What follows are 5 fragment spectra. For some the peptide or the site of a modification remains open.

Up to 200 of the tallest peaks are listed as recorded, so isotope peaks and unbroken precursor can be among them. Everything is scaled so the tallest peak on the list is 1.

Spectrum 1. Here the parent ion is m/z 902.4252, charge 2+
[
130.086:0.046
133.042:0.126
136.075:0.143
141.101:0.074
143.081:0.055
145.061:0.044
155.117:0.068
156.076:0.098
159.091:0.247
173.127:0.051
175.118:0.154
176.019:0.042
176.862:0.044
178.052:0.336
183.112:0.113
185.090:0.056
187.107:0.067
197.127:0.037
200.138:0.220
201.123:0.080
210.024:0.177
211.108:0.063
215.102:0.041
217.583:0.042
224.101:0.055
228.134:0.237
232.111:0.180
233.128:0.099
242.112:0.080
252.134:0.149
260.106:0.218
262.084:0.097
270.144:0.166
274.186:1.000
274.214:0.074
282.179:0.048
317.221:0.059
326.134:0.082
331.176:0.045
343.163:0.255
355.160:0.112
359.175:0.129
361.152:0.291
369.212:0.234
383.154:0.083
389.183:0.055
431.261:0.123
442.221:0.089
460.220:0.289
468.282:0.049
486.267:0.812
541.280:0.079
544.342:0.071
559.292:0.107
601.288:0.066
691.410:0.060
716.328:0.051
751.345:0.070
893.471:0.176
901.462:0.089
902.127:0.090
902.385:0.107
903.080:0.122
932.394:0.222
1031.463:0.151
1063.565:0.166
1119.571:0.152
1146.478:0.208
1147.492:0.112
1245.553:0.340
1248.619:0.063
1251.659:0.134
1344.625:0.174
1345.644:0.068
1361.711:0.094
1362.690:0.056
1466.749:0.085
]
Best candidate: VTC(cam)VVVDVSEDDPDVR
Estimated confidence: 99%
Chemical formula: C74H122N20O30S
Precursor mass error: +0.1 ppm
Peak assignments:
175.118 → y1
274.186 → y2
486.267 → y4
601.288 → y5
716.328 → y6
932.394 → y8
1031.463 → y9
1146.478 → y10
1245.553 → y11
1344.625 → y12
201.123 → b2
361.152 → b3
460.220 → b4
559.292 → b5
183.112 → b2-H2O
541.280 → b5-H2O
173.127 → a2
187.107 → int VS
215.102 → int VD
232.111 → int C(cam)V-CO
260.106 → int C(cam)V
262.084 → int TC(cam)
359.175 → int C(cam)VV
133.042 → imm C(cam)

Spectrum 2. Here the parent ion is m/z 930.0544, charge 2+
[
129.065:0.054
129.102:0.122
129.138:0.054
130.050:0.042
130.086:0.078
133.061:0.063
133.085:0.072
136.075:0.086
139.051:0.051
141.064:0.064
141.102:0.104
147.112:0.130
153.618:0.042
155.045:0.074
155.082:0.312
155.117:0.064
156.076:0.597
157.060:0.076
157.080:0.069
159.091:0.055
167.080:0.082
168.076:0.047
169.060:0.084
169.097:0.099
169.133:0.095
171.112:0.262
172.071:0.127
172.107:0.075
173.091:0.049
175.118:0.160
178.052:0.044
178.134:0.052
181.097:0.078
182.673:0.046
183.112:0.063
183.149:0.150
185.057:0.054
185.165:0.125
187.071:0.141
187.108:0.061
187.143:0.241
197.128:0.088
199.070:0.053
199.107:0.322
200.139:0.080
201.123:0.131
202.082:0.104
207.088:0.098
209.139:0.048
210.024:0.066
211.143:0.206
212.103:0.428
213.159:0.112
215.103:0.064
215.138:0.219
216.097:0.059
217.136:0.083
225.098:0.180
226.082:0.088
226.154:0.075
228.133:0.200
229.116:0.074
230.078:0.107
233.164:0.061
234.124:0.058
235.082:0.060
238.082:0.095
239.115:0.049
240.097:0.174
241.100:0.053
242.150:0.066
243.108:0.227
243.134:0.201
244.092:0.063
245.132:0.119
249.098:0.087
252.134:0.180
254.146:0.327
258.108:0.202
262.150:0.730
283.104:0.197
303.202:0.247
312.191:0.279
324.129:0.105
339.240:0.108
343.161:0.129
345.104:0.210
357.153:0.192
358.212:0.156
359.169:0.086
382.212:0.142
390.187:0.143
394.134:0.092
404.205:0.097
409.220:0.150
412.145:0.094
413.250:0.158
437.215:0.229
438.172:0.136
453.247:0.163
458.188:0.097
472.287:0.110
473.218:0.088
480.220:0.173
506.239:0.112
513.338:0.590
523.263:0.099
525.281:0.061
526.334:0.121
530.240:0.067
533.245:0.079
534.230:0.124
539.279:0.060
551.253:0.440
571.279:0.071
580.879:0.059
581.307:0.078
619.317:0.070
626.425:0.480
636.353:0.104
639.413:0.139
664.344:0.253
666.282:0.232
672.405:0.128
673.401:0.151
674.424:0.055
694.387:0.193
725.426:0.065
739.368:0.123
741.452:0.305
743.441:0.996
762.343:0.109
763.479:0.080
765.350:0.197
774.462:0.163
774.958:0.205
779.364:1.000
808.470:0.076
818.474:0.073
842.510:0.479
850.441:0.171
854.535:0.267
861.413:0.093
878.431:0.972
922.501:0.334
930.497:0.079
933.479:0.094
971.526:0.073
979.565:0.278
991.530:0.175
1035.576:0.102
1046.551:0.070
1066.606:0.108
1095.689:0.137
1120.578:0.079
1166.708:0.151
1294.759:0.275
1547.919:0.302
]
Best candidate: TPIPGVGAAQLLDLPLGVK
Estimated confidence: 99%
Chemical formula: C86H147N21O24
Precursor mass error: +0.8 ppm
Peak assignments:
147.112 → y1
303.202 → y3
513.338 → y5
626.425 → y6
741.452 → y7
854.535 → y8
1095.689 → y10
1166.708 → y11
1294.759 → y13
1547.919 → y16
774.462 → y16++
199.107 → b2
312.191 → b3
129.102 → y1-H2O
130.086 → y1-NH3
181.097 → b2-H2O
171.112 → a2
774.958 → y16++ isotope

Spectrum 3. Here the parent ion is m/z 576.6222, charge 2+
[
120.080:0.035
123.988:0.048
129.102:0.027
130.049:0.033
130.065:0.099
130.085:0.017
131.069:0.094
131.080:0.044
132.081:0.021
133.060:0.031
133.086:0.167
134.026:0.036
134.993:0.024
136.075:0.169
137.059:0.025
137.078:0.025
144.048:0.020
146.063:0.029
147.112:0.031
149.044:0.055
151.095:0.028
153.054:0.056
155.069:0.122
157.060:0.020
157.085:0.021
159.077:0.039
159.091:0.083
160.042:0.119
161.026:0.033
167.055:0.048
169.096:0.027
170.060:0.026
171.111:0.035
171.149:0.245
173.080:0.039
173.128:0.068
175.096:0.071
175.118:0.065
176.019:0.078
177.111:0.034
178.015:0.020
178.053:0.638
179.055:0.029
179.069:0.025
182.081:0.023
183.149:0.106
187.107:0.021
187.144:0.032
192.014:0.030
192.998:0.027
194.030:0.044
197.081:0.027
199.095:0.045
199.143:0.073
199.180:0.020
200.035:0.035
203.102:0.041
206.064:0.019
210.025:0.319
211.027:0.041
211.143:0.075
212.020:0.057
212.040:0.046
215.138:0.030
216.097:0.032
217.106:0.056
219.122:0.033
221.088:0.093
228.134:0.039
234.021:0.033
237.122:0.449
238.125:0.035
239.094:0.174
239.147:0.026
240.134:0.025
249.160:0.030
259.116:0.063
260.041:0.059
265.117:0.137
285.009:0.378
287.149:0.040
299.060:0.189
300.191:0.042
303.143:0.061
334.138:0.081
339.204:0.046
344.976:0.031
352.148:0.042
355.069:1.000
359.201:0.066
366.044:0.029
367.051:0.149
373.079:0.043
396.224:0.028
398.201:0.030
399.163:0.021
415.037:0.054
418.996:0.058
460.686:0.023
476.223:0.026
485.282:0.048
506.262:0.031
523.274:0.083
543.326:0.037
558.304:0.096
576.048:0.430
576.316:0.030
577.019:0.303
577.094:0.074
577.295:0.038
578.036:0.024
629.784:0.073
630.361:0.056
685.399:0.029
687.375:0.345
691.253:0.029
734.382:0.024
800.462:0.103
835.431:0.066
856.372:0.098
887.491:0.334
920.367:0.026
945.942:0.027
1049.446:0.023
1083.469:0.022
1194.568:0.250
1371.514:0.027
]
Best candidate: no reliable match

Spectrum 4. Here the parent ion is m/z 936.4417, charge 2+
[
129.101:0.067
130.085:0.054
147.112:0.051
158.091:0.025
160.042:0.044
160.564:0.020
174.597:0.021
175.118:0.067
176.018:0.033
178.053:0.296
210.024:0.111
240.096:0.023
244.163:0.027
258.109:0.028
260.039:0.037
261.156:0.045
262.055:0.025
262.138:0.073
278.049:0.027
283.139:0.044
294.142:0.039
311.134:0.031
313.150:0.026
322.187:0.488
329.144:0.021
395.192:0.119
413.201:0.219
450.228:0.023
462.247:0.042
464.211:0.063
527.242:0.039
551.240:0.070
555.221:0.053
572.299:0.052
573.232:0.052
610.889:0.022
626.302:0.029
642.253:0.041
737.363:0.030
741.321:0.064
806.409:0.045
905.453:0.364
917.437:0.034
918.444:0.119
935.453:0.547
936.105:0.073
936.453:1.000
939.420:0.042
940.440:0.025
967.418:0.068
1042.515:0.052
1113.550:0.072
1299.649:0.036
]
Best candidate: not identified

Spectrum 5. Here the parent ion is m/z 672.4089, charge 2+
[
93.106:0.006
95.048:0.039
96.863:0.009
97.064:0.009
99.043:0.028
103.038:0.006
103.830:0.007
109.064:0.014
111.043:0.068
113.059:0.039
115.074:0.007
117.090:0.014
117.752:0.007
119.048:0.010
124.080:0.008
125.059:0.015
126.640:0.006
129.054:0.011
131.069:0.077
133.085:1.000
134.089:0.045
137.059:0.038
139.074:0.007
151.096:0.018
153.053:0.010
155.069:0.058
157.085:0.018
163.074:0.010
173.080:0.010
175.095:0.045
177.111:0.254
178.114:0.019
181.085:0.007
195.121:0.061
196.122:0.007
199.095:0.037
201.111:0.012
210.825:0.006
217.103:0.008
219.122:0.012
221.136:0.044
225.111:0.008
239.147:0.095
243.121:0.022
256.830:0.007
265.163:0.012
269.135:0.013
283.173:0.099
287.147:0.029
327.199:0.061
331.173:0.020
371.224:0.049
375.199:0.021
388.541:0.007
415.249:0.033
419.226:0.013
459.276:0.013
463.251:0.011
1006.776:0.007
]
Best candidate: no peptide assigned

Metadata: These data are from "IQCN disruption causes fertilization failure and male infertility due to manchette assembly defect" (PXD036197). Sample organism: Mus musculus. Digestion: trypsin. The spectra were recorded on Q Exactive HF. The peak lists were processed by MaxQuant, which moves fragments of known charge to their 1+ m/z.